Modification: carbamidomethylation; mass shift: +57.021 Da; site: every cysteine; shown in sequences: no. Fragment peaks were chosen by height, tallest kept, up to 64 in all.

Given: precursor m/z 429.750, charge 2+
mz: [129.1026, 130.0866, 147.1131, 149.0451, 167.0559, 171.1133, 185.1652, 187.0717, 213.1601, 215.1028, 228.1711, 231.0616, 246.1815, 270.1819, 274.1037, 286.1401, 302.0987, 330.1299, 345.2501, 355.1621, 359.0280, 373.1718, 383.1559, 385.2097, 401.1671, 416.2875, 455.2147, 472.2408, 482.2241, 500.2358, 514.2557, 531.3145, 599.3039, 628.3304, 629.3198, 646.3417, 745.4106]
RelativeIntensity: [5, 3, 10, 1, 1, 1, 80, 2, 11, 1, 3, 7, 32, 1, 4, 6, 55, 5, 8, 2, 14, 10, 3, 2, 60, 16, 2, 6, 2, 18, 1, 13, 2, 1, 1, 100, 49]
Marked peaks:
mz,ion
147.1131,y1
246.1815,y2
345.2501,y3
416.2875,y4
531.3145,y5
646.3417,y6
745.4106,y7
213.1601,b2
514.2557,b5
129.1026,y1-18
130.0866,y1-17
228.1711,y2-18
628.3304,y6-18
629.3198,y6-17
185.1652,a2
171.1133,internal AV
187.0717,internal DA
215.1028,internal VD
231.0616,internal DD
270.1819,internal AVV
286.1401,internal DAV
302.0987,internal DDA
330.1299,internal VDD
385.2097,internal DAVV
401.1671,internal VDDA
Proposed sequence: LVDDAVVK - 99%
Modified residues: none; Molecular formula: C38H67N9O13; Calculated monoisotopic mass: 857.4858 Da; Bond coverage: 7 of 7; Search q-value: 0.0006; Precursor neutral mass: 857.485 Da

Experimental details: Species listed for the study: Spodoptera frugiperda and Trichoplusia ni. The sample: strain: High Five; material: cells; extract: tryptic peptides, high pH reversed-phase prefractionated; method: MaxQuant Andromeda peak list, HCD FTMS. The digesting enzyme was trypsin. Fragments with a clear isotope pattern were recalculated as singly charged ions.